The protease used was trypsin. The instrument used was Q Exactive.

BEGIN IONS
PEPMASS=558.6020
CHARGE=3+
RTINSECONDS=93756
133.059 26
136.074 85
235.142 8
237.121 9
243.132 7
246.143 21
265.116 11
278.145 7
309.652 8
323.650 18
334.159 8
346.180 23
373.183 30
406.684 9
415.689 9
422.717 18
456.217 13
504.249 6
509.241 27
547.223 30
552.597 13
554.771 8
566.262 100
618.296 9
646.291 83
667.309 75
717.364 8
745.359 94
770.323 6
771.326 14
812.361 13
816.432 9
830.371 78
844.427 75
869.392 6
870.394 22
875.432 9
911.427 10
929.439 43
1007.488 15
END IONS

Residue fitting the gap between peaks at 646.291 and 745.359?
With a residue mass of 99.068, valine (V) matches the gap of 99.068.

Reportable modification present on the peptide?
Yes. To be listed: carbamidomethylation on C4.

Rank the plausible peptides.
RETC(cam)VVVYTGYGNR - 0.99

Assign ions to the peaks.
- 346.180: y(3) +GNR
- 509.241: y(4) +Y
- 566.262: y(5) +G
- 667.309: y(6) +T
- 334.159: y(6)++
- 830.371: y(7) +Y
- 415.689: y(7)++
- 929.439: y(8) +V
- 547.223: b(4)
- 646.291: b(5) +V
- 323.650: b(5)++
- 745.359: b(6) +V
- 373.183: b(6)++
- 844.427: b(7) +V
- 422.717: b(7)++
- 1007.488: b(8) +Y
- 504.249: b(8)++
- 554.771: b(9)++ +T
- 812.361: y(7)-H2O
- 406.684: y(7)-H2O++
- 911.427: y(8)-H2O
- 456.217: y(8)-H2O++
- 618.296: a(5)
- 717.364: a(6)
- 816.432: a(7)
- 552.597: precursor-H2O+++
- 237.121: int(YT-CO)
- 265.116: int(YT)
- 136.074: Y immonium

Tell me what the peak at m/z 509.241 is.
The m/z 509.241 peak is y(4), meaning the last 4 residues (YGNR), charge 1+.

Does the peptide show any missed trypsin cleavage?
missed=1; after R1.